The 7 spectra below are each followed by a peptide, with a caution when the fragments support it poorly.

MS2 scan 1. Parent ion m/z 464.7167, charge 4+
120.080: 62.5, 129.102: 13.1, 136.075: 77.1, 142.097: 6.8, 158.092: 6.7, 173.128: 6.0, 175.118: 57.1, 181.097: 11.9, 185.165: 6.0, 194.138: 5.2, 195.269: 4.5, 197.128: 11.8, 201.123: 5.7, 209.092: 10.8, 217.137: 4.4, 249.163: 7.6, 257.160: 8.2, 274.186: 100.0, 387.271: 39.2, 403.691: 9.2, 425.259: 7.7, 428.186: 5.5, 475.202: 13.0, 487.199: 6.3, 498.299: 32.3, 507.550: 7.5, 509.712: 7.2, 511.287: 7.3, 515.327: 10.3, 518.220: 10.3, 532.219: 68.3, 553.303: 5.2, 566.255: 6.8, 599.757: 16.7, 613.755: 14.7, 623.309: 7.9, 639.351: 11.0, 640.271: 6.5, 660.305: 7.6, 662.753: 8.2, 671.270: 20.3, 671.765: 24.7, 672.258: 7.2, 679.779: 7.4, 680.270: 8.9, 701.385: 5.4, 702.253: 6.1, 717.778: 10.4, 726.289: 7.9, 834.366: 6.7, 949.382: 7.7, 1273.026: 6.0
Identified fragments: 175.118 y(1) | 274.186 y(2) | 387.271 y(3) | 194.138 y(3)^2+ | 515.327 y(4) | 209.092 b(2) | 834.366 b(7) | 949.382 b(8) | 475.202 b(8)^2+ | 532.219 b(9)^2+ | 613.755 b(10)^2+ | 671.270 b(11)^2+ | 158.092 y(1)-17 | 257.160 y(2)-17 | 498.299 y(4)-17 | 662.753 b(11)-17^2+ | 726.289 b(12)-18^2+ | 181.097 a(2) | 120.080 immonium F | 136.075 immonium Y
Putative peptide: (-18.01)-EPFFHGHDNYDQLVR
Match confidence: 0.70

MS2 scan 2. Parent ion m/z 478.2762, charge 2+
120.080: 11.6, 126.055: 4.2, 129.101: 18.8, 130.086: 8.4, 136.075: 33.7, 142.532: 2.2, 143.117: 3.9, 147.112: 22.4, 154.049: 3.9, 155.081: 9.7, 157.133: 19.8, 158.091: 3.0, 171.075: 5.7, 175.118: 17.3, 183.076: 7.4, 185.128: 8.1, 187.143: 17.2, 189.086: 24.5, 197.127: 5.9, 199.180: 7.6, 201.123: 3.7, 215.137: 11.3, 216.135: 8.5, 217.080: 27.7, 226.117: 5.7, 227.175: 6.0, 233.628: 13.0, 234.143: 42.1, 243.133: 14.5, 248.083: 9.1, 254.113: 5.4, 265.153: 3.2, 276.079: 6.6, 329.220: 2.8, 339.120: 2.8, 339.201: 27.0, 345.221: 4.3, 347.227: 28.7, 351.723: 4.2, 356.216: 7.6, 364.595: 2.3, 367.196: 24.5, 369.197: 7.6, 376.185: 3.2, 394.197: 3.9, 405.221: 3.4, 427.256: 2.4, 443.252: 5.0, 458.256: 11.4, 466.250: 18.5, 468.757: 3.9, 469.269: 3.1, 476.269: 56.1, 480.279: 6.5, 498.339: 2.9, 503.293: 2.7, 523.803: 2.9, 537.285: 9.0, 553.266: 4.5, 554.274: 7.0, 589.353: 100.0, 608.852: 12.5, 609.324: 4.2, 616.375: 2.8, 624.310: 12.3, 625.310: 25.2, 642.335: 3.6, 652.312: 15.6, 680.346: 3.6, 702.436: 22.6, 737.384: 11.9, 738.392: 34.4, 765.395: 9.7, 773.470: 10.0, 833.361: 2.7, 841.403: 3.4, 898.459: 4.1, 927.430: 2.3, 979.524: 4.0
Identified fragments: 147.112 y(1) | 234.143 y(2) | 347.227 y(3) | 476.269 y(4) | 589.353 y(5) | 702.436 y(6) | 351.723 y(6)^2+ | 773.470 y(7) | 183.076 b(2) | 254.113 b(3) | 367.196 b(4) | 480.279 b(5) | 609.324 b(6) | 129.101 y(1)-18 | 130.086 y(1)-17 | 216.135 y(2)-18 | 329.220 y(3)-18 | 458.256 y(4)-18 | 155.081 a(2) | 226.117 a(3) | 339.201 a(4) | 469.269 prec-18^2+ | 157.133 int(AL-28) | 185.128 int(AL) | 199.180 int(LL-28) | 201.123 int(LS) | 215.137 int(LE-28) | 227.175 int(LL) | 243.133 int(LE) | 356.216 int(LLE) | 427.256 int(ALLE)
Putative peptide: (-18.01)-EAALLELSK
Match confidence: 0.75

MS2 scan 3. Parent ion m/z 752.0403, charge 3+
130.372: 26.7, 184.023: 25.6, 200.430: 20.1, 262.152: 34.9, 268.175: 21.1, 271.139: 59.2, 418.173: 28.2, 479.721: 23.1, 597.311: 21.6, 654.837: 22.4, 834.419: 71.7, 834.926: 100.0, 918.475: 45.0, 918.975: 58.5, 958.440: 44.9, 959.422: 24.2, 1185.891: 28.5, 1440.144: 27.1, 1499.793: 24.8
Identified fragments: 262.152 y(2) | 958.440 y(8) | 479.721 y(8)^2+ | 834.419 y(15)^2+ | 918.475 y(17)^2+ | 271.139 b(3) | 418.173 b(4) | 834.926 y(15)^2+ isotope | 918.975 y(17)^2+ isotope
Putative peptide: GVNM(+15.99)PAPADISLIHMDAIESR via the M+1 peak
Match confidence: 0.90
Modifications: oxidation on M4
Calculated mass: 2252.0929 Da
Protein: Argonaute protein wago-4 (wago-4, O62275)
Protein positions: 564-584

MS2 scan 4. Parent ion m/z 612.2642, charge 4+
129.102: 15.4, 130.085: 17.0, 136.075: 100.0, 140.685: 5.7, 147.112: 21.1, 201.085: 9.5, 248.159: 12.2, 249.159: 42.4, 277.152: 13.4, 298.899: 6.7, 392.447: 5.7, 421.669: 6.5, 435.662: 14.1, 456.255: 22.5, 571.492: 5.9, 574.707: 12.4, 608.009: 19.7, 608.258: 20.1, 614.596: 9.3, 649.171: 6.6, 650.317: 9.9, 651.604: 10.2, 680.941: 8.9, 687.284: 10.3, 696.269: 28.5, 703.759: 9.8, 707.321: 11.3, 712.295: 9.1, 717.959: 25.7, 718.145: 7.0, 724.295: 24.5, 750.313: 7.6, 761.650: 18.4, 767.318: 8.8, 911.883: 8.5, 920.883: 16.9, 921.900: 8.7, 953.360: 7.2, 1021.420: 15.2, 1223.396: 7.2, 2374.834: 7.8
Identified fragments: 147.112 y(1) | 248.159 y(2) | 456.255 y(7)^2+ | 707.321 y(11)^2+ | 920.883 y(14)^2+ | 680.941 y(16)^3+ | 761.650 y(18)^3+ | 571.492 y(18)^4+ | 277.152 b(2) | 767.318 b(18)^3+ | 129.102 y(1)-18 | 130.085 y(1)-17 | 911.883 y(14)-18^2+ | 249.159 a(2) | 608.009 prec-17^4+ | 201.085 int(EA) | 136.075 immonium Y | 608.258 prec-17^4+ isotope
Putative peptide: YLEAEPEYDEEEHREQITK, carrying a calcium ion in place of two protons (+37.947 Da) at an undetermined site
Match confidence: 0.40

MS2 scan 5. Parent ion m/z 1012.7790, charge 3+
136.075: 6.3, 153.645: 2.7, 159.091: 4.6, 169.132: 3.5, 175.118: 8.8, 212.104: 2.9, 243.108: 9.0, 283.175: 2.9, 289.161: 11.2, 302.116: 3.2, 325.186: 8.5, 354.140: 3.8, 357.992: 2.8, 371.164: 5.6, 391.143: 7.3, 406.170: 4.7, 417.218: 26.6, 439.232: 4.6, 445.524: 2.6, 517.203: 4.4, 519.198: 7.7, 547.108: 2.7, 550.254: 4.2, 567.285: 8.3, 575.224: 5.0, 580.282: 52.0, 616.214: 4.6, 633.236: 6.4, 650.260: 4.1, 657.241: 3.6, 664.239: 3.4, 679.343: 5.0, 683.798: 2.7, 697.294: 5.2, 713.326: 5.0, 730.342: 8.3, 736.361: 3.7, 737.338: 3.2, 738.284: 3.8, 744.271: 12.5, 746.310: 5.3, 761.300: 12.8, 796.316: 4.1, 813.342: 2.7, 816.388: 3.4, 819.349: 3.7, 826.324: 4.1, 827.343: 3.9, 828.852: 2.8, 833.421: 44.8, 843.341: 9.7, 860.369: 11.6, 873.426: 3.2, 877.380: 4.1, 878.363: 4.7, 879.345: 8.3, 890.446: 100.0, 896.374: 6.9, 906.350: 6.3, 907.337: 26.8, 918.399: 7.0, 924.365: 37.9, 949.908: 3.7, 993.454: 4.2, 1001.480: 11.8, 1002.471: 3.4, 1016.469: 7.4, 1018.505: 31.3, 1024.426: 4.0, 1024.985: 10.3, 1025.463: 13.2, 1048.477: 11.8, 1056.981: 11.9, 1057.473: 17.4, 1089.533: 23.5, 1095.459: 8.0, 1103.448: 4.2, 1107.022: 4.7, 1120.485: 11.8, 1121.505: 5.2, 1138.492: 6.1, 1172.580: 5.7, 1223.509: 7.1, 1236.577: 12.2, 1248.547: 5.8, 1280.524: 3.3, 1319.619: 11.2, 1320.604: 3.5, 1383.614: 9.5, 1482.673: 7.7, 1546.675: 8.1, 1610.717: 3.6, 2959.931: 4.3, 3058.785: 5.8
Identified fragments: 175.118 y(1) | 289.161 y(2) | 417.218 y(3) | 580.282 y(4) | 679.343 y(5) | 736.361 y(6) | 833.421 y(7) | 890.446 y(8) | 1018.505 y(9) | 1089.533 y(10) | 1383.614 y(12) | 1546.675 y(13) | 1056.981 y(18)^2+ | 391.143 b(3) | 519.198 b(4) | 633.236 b(5) | 761.300 b(6) | 924.365 b(7) | 1120.485 b(9) | 1248.547 b(10) | 816.388 y(7)-17 | 873.426 y(8)-17 | 1001.480 y(9)-17 | 683.798 y(12)-17^2+ | 1048.477 y(18)-17^2+ | 616.214 b(5)-17 | 744.271 b(6)-17 | 860.369 b(7)-64 | 906.350 b(7)-18 | 907.337 b(7)-17 | 1103.448 b(9)-17 | 896.374 a(7) | 212.104 int(GPG) | 243.108 int(QN) | 325.186 int(PVQ) | 371.164 int(QNQ) | 406.170 int(NQY) | 439.232 int(PVQN) | 567.285 int(PVQNQ) | 136.075 immonium Y | 159.091 immonium W | 1057.473 y(18)^2+ isotope
Putative peptide: WGM(+15.99)QNQYPVQNQYMM(+31.99)AQGPGVYQNR
Match confidence: 0.55
Other contenders: WGM(+15.99)QNQYPVQNQYM(+31.99)MAQGPGVYQNR - 0.25; W(+15.99)GMQNQYPVQNQYM(+31.99)MAQGPGVYQNR - 0.05
The fragments leave the site open.

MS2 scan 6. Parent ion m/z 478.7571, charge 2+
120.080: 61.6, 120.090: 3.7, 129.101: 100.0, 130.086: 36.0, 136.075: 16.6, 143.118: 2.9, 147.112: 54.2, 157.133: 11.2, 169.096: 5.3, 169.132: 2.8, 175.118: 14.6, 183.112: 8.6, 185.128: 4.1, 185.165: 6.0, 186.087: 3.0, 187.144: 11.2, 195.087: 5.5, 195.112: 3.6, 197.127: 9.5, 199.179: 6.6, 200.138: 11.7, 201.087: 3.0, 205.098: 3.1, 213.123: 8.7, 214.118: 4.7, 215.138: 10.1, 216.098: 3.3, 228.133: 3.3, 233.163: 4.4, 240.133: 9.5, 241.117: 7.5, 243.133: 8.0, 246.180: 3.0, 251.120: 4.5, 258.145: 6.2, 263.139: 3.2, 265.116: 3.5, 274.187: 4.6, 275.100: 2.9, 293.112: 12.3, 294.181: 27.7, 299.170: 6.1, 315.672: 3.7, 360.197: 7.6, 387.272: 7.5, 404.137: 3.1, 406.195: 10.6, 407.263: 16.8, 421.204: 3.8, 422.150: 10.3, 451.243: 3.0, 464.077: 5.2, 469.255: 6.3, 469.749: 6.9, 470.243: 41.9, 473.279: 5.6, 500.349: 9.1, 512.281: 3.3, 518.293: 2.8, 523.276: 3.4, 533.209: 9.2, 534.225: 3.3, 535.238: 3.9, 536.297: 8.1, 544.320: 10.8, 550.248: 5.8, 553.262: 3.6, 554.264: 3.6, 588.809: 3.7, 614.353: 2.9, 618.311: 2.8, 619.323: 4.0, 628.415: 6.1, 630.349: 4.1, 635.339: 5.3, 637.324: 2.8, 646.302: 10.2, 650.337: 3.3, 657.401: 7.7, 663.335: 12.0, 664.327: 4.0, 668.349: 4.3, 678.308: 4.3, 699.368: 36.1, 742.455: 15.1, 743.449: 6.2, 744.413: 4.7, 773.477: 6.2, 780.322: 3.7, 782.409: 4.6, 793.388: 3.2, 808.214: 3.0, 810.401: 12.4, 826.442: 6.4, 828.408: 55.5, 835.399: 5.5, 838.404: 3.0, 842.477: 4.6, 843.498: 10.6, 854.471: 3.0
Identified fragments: 147.112 y(1) | 294.181 y(2) | 407.263 y(3) | 536.297 y(4) | 699.368 y(5) | 828.408 y(6) | 258.145 b(2) | 421.204 b(3) | 550.248 b(4) | 663.335 b(5) | 810.401 b(6) | 129.101 y(1)-18 | 130.086 y(1)-17 | 518.293 y(4)-18 | 406.195 y(6)-17^2+ | 240.133 b(2)-18 | 241.117 b(2)-17 | 646.302 b(5)-17 | 635.339 a(5) | 782.409 a(6) | 469.749 prec-18^2+ | 470.243 prec-17^2+ | 215.138 int(EL-28) | 243.133 int(EL) | 265.116 int(EY-28) | 275.100 int(EY-18) | 293.112 int(EY) | 422.150 int(EYE) | 535.238 int(EYEL) | 553.262 int(YELF) | 120.080 immonium F | 136.075 immonium Y
Putative peptide: KEYELFK
Match confidence: 0.95
Modifications: none
Calculated mass: 955.5015 Da
Precursor mass error: -1.9 ppm
Cleavage: one end was not made by the enzyme

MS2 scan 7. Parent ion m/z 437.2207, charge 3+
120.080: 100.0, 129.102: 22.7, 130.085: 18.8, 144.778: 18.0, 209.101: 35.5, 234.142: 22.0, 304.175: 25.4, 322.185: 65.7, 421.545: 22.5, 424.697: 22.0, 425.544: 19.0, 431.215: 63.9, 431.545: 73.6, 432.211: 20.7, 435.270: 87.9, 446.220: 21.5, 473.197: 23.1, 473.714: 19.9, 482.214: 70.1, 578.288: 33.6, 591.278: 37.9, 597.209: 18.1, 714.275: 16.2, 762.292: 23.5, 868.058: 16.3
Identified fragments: 234.142 y(2) | 762.292 y(6) | 209.101 b(2) | 322.185 b(3) | 435.270 b(4) | 424.697 b(7)^2+ | 482.214 b(8)^2+ | 129.102 y(1)-18 | 130.085 y(1)-17 | 597.209 y(5)-18 | 578.288 y(10)-17^2+ | 304.175 b(3)-18 | 431.215 prec-18^3+ | 431.545 prec-17^3+ | 120.080 immonium F
Putative peptide: HALIIFDDLSK with a calcium ion in place of two protons (+37.947 Da); the site is not settled
Match confidence: 0.90

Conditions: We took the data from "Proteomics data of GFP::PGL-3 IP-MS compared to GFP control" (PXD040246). Origin (species): Caenorhabditis elegans. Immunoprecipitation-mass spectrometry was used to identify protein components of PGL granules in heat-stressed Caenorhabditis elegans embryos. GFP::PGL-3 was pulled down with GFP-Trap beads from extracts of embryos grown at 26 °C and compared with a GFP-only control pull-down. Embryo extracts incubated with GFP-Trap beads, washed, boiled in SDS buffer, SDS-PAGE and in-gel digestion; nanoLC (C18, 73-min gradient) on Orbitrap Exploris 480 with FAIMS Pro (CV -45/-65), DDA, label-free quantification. Digestion protease: trypsin. Fragmentation: HCD; instrument: Orbitrap Exploris 480.